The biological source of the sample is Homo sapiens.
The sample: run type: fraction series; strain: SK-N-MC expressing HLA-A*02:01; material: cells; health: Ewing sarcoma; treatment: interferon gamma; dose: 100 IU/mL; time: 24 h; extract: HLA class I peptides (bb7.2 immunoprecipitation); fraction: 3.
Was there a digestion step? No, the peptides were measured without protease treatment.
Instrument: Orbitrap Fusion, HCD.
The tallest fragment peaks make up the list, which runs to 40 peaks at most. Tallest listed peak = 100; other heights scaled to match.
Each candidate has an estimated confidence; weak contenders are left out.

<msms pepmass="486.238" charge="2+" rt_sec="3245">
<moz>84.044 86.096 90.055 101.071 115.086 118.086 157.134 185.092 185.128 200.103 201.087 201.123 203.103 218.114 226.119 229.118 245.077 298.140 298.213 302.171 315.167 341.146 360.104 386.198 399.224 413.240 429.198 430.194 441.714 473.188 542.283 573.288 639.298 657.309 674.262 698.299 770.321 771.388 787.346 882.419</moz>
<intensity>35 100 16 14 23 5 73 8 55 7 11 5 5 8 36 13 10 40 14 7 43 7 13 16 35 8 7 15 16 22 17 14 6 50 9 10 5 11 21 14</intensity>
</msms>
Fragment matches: 84.044 imm(E-H2O); 86.096 imm(L/I); 90.055 y1; 101.071 imm(Q); 157.134 a2; 185.128 b2; 200.103 y2-H2O; 201.087 y2-NH3; 201.123 int. ID-CO; 218.114 y2; 226.119 int. PQ; 229.118 int. ID; 245.077 int. DE; 298.140 y3-NH3; 298.213 b3; 315.167 y3; 341.146 int. DPQ; 360.104 int. DED; 413.240 b4; 430.194 y4; 473.188 int. IDED; 542.283 b5; 639.298 b6-H2O; 657.309 b6; 674.262 y6; 770.321 y7-NH3; 787.346 y7; 882.419 b8
Matches:
  ALIDEDPQA (0.99)
Modifications: none; Formula: C41H66N10O17; Share of listed intensity explained: 81%; Bonds covered: 7 of 8; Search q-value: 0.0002; Protein: Protein SGT1 homolog (SUGT1, Q9Y2Z0); Precursor neutral mass: 970.461 Da